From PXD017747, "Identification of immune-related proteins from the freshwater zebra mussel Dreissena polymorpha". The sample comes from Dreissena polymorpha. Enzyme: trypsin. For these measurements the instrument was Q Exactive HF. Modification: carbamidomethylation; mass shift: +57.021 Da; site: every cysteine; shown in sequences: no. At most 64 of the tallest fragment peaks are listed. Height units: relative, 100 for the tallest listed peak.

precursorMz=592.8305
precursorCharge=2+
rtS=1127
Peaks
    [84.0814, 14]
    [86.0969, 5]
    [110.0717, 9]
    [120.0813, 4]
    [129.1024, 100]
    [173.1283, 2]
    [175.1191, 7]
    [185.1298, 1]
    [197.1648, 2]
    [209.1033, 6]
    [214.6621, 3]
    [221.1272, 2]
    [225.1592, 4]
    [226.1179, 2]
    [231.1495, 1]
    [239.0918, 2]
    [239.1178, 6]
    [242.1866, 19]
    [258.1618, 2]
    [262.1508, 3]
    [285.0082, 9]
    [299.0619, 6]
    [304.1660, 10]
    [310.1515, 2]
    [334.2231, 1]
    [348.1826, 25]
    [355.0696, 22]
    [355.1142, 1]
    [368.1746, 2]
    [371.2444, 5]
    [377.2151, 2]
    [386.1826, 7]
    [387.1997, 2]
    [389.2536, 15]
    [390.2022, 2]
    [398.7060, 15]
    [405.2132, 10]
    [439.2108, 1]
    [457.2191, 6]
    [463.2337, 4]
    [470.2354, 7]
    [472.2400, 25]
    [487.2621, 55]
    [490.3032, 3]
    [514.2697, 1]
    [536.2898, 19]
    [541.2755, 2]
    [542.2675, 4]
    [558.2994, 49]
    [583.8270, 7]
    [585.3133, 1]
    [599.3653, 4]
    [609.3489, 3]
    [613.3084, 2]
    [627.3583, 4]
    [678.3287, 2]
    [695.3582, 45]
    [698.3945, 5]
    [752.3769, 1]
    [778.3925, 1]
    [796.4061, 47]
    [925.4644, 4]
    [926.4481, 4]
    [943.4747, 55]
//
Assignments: 175.1191 y1+ +R | 262.1508 y2+ +S | 487.2621 y4+ +PQ | 558.2994 y5+ +A | 695.3582 y6+ +H | 348.1826 y6++ | 796.4061 y7+ +T | 398.7060 y7++ | 943.4747 y8+ +F | 472.2400 y8++ | 536.2898 y9++ +K | 242.1866 b2+ +LK | 389.2536 b3+ +F | 490.3032 b4+ +T | 627.3583 b5+ +H | 698.3945 b6+ +A | 470.2354 y4-NH3+ | 541.2755 y5-NH3+ | 678.3287 y6-NH3+ | 778.3925 y7-H2O+ | 925.4644 y8-H2O+ | 926.4481 y8-NH3+ | 463.2337 y8-H2O++ | 225.1592 b2-NH3+ | 371.2444 b3-H2O+ | 609.3489 b5-H2O+ | 599.3653 a5+ | 583.8270 precursor-H2O++ | 209.1033 internal-HA | 226.1179 internal-PQ | 310.1515 internal-THA | 368.1746 internal-FTH-H2O | 377.2151 internal-KFT | 386.1826 internal-FTH | 457.2191 internal-FTHA | 84.0814 immonium K-NH3 | 86.0969 immonium L/I | 110.0717 immonium H | 120.0813 immonium F
Peptide matches: {"LKFTHAPQSR": 0.99}
Mass error: +0.2 ppm | Backbone bonds with an ion: 8 of 9 | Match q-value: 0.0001 | From protein: Uncharacterized protein (DPMN_121837, A0A9D4GQT9) | Protein positions: 890-899 | Measured neutral mass: 1183.646 Da | Stretches of unproven order: P7-Q8